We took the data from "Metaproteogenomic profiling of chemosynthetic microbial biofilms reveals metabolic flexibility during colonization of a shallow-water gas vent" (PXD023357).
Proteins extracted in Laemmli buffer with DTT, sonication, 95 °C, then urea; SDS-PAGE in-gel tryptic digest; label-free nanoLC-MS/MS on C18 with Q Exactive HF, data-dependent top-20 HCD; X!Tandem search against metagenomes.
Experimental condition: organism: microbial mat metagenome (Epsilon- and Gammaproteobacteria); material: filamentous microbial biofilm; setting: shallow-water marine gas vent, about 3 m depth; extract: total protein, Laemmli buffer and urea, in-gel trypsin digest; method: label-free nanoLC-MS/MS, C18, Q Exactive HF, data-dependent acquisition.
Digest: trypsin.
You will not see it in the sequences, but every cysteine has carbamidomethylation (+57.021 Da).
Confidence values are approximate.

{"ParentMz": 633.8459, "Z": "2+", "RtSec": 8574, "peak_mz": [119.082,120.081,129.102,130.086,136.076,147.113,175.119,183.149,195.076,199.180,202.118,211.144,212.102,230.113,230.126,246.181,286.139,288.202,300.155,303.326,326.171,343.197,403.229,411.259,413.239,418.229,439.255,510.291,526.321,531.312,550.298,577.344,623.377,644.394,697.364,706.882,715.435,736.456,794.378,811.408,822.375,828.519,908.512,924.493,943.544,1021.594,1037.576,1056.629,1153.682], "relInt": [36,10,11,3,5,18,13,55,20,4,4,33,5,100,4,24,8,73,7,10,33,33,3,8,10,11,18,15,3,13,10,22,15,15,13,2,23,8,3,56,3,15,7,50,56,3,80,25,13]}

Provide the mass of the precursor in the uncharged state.
Neutral mass = 2 × (m/z − 1.00728) = 1265.677 Da.

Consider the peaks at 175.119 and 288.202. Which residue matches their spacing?
It works out to 113.083, which fits leucine or isoleucine (L/I) (residue mass 113.084).

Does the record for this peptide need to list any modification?
No, none to report.

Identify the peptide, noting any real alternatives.
TQLINFFDIR, confident, 99%

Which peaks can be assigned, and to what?
120.08,Imm-F
175.12,y1
202.12,a2
212.10,b2-H2O
230.11,b2
288.20,y2
326.17,b3-NH3
343.20,b3
403.23,y3
439.26,b4-NH3
510.29,y8-H2O(2+)
550.30,y4
697.36,y5
794.38,y6-NH3
811.41,y6
924.49,y7
1037.58,y8

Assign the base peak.
What appears at m/z 230.113 is b2, namely the first 2 residues (TQ), charge 1+.

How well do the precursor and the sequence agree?
The error is +0.3 ppm relative to the theoretical m/z of 633.8457.

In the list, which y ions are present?
y1, y2, y3, y4, y5, y6, y7 and y8.